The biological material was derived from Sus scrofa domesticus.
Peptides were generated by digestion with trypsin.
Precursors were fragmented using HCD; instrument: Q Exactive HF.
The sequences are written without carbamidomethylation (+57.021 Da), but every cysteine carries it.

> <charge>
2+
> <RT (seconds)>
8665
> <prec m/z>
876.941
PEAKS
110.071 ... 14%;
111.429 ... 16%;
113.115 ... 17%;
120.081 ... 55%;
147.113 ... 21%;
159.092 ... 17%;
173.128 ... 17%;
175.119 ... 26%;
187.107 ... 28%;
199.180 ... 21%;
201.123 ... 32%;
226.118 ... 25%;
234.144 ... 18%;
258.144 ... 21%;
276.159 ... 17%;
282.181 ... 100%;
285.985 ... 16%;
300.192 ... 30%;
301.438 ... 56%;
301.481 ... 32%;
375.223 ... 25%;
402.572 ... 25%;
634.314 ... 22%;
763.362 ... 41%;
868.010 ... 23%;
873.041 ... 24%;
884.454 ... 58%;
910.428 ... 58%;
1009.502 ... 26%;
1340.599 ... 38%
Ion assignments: 282.181 -> b3-H2O, 910.428 -> y7, 120.081 -> imm F, 763.362 -> y6, 1340.599 -> y11, 201.123 -> internal SL, 300.192 -> b3, 187.107 -> b2, 1009.502 -> y8, 375.223 -> y3, 634.314 -> y5, 147.113 -> y1, 258.144 -> y2-H2O, 276.159 -> y2, 173.128 -> internal SL-CO
First choice: VSLLDDTVFECVVEK, probability 0.99
Elemental formula: C77H125N17O27S; Share of listed intensity explained: 58%; Backbone bonds with an ion: 10 of 14; Neutral mass: 1751.867 Da